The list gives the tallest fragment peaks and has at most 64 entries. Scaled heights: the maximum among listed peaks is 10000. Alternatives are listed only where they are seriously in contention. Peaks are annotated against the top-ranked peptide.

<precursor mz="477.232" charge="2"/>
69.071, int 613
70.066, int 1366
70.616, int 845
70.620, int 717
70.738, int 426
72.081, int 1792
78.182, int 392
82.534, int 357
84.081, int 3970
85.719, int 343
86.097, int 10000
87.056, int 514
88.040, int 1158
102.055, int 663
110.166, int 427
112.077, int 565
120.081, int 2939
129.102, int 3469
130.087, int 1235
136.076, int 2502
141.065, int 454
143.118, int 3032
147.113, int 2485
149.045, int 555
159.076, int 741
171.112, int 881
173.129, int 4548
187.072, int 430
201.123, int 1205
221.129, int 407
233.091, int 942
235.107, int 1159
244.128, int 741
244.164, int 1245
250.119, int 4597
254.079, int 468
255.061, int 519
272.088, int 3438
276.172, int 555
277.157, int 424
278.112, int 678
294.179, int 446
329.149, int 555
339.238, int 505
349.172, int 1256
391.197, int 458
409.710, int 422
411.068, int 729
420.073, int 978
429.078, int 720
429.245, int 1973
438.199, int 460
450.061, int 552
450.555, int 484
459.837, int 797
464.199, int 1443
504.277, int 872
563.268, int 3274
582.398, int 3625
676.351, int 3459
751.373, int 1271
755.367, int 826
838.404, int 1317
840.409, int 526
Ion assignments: y1 at 147.113, y3 at 349.172, y4 at 464.199, y5 at 563.268, y6 at 676.351, b2 at 278.112, b3 at 391.197, y1-H2O at 129.102, y1-NH3 at 130.087, y2-H2O at 244.128, a1 at 87.056, a2 at 250.119, imm V at 72.081, imm K-NH3 at 84.081, imm L/I at 86.097, imm D at 88.040, imm Y at 136.076
Best hit: NYIVDSDK
P(correct): 0.99
Modified residues: none; Molecular formula: C41H64N10O16; Theoretical neutral mass: 952.4502 Da; Explained intensity: 47%; Protein's organism: Flavobacterium johnsoniae

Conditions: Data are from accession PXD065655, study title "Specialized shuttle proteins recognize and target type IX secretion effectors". The sample comes from Flavobacterium johnsoniae. Sample conditions: strain: CJ1827 (streptomycin-resistant derivative of ATCC 17061); material: cell lysate; medium: Casitone Yeast Extract (CYE); extract: anti-GFP co-immunoprecipitation after DSSO cross-linking. Digestion of the proteins employed trypsin. Measurements were performed with Q Exactive Plus as the instrument. Note that fragments of known charge are reported as if singly charged.